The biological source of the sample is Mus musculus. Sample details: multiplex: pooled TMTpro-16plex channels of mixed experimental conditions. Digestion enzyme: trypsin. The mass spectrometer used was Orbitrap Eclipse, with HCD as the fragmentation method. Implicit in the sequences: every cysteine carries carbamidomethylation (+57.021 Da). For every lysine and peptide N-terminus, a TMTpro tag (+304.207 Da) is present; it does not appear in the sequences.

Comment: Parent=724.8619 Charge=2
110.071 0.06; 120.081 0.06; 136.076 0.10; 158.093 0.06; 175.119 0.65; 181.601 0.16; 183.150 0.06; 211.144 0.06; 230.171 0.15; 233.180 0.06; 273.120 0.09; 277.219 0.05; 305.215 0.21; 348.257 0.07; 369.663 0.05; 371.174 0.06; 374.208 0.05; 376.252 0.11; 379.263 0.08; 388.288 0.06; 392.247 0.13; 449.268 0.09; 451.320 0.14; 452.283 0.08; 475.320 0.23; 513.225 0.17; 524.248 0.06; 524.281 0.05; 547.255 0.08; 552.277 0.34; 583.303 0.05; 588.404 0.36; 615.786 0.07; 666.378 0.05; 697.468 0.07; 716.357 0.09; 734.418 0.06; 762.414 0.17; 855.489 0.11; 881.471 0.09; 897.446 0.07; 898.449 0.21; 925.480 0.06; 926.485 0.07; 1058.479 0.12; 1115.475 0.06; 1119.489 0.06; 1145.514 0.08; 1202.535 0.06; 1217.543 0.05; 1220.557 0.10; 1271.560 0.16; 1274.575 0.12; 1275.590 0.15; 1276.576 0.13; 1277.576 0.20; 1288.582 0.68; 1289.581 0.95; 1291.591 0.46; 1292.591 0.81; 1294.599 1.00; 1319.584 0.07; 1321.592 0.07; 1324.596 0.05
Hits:
#1 SCPLYSFDR: near certain
Modified residues: only the fixed ones
Formula: C58[13C]7H98N14[15N]2O19S
Theoretical neutral mass: 1447.7090 Da
Precursor error: +0.1 ppm
Matched intensity: 21%
Protein: Integrin alpha-7 (Itga7, Q61738)
Position in protein: 1003-1011
Organism: Mus musculus
Cleavage: one end was not made by the enzyme
Residues the ladder does not order: P3-L4, S6-D8
Assigned peaks: {"y(1)": 175.119, "y(4)": 524.248, "y(7)": 897.446, "b(1)": 392.247, "b(2)": 552.277, "b(4)": 762.414, "b(5)": 925.480, "y(1)-NH3": 158.093, "y(2)-NH3": 273.120, "a(2)": 524.281, "a(4)": 734.418, "immonium F": 120.081, "immonium Y": 136.076, "tag ion": 305.215, "b(5) iso1": 926.485}